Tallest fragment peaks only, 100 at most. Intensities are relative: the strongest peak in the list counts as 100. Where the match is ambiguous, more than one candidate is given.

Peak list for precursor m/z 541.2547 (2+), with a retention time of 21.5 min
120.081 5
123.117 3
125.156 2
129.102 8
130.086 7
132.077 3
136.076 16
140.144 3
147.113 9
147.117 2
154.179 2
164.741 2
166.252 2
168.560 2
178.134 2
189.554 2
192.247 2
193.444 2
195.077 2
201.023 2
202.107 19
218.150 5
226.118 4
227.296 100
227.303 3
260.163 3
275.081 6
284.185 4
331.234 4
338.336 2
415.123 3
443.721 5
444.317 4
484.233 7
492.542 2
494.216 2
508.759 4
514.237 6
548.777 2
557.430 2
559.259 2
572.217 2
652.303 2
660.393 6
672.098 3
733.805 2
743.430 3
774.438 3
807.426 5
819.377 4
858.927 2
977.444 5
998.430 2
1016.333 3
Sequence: NC(cam)M(ox)TDLLAK - almost certain
Modified residues: carbamidomethylation on C2 and oxidation on M3 | Elemental formula: C43H76N12O16S2 | Precursor mass error: +0.4 ppm | Matched intensity: 20% | Cleavages seen: 7 of 8 | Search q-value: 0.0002 | Organism: Homo sapiens | Measured neutral mass: 1080.495 Da
Peak identities:
147.113: y1
129.102: y1-H2O
130.086: y1-NH3
484.233: y8²⁺
275.081: b2
660.393: y6
218.150: y2
807.426: y7
444.317: y4
331.234: y3
743.430: y7-CH4SO

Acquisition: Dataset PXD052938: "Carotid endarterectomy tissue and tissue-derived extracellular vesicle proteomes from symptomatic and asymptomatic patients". Species of origin: Homo sapiens. Peptides were produced with trypsin as the protease. The measurements used Orbitrap Exploris 480 as the mass spectrometer and HCD for fragmentation.